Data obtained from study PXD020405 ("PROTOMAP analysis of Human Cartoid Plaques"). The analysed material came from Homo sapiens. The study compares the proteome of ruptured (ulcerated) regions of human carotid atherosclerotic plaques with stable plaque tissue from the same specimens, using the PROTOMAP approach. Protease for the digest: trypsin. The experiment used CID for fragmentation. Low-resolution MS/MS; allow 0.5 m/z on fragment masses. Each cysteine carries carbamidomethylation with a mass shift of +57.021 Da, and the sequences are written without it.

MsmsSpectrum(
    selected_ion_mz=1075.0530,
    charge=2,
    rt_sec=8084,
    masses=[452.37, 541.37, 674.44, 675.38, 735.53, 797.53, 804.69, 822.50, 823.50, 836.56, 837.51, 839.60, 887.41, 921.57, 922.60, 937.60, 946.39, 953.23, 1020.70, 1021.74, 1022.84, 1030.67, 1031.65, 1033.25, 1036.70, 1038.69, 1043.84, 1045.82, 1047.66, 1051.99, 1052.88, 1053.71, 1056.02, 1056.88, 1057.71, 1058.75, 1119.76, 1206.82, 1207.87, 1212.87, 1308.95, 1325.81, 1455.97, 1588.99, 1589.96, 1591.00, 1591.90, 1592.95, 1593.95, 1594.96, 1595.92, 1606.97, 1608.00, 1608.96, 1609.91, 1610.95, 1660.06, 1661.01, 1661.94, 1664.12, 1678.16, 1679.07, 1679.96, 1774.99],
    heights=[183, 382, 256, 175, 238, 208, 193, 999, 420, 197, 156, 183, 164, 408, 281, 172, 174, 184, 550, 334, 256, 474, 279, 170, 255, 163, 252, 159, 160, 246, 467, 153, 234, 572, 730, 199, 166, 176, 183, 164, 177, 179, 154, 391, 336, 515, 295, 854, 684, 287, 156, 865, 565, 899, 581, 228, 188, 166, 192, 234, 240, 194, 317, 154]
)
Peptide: EINLAP(+15.99)DSSSVVVSGLM(+15.99)VATK (very low, 35%)
Ions assigned: 452.37 b4-18; 541.37 b5; 735.53 y7; 822.50 y8; 823.50 y8 isotope; 839.60 b8-17; 921.57 y9; 922.60 y9 isotope; 1020.70 y10; 1021.74 y10 isotope; 1030.67 b10; 1031.65 b10 isotope; 1119.76 y11; 1206.82 y12; 1608.96 y16; 1609.91 y16 isotope; 1661.94 y17-18; 1679.96 y17; 1774.99 y18-18